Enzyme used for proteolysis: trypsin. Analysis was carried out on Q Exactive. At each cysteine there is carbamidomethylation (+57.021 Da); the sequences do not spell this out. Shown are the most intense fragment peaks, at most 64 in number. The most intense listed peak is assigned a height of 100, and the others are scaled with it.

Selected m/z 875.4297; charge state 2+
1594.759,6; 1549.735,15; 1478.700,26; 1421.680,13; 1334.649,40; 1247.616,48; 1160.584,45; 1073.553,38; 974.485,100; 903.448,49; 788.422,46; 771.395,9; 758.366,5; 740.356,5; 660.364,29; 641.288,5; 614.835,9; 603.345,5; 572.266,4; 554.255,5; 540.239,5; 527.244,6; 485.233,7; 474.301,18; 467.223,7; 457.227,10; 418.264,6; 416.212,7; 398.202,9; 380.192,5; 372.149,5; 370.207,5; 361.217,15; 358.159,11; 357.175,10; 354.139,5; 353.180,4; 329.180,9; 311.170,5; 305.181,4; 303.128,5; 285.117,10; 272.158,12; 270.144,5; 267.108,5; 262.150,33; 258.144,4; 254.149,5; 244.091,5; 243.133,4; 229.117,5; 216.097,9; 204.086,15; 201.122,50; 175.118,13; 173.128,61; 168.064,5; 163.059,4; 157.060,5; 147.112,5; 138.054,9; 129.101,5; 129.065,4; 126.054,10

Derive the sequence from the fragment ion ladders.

A precursor at m/z 875.4297 with charge 2+ means a neutral mass of 1748.845 Da.

y ladder, starting at 19.018 for water plus a proton, read from the C-terminus:
y1 175.118: +156.100 = R
y2 262.150: +87.032 = S
y3 361.217: +99.067 = V
y4 474.301: +113.084 = L/I
y5 603.345: +129.044 = E
y6 660.364: +57.019 = G
y7 788.422: +128.058 = Q
y8 903.448: +115.026 = D
y9 974.485: +71.037 = A
y10 1073.553: +99.068 = V
y11 1160.584: +87.031 = S
y12 1247.616: +87.032 = S
y13 1334.649: +87.033 = S
y14 1421.680: +87.031 = S
y15 1478.700: +57.020 = G
y16 1549.735: +71.035 = A
Delta mass, final y ion to intact peptide (MH+): 200.12 = a gap that could be L/I + S, or T + V

b ions, from the N-terminus, starting at a proton (1.007):
b2 201.122: +200.115 = a gap that could be L/I + S, or T + V
b3 272.158: +71.036 = A
b4 329.180: +57.022 = G
b5 416.212: +87.032 = S

Sequence with mass gaps: <200.115>AGSSSSVADQGELVSR. Mass does not tell L from I, so L stands for either.

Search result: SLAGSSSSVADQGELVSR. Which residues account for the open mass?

200.115: SL, 200.116 by calculation
Whole peptide: calculated 1748.854 Da, measured 1748.845.

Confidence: fairly confident, 90%
Assigned peaks:
- 175.118: y1 +R
- 262.150: y2 +S
- 361.217: y3 +V
- 474.301: y4 +L
- 603.345: y5 +E
- 660.364: y6 +G
- 788.422: y7 +Q
- 903.448: y8 +D
- 974.485: y9 +A
- 1073.553: y10 +V
- 1160.584: y11 +S
- 1247.616: y12 +S
- 1334.649: y13 +S
- 1421.680: y14 +S
- 1478.700: y15 +G
- 1549.735: y16 +A
- 201.122: b2 +SL
- 272.158: b3 +A
- 329.180: b4 +G
- 416.212: b5 +S
- 771.395: y7-NH3
- 254.149: b3-H2O
- 311.170: b4-H2O
- 398.202: b5-H2O
- 485.233: b6-H2O
- 572.266: b7-H2O
- 758.366: b9-H2O
- 173.128: a2
- 129.065: internal AG
- 216.097: internal AGS
- 243.133: internal EL
- 244.091: internal DQ
- 258.144: internal SVA
- 303.128: internal AGSS
- 372.149: internal ADQG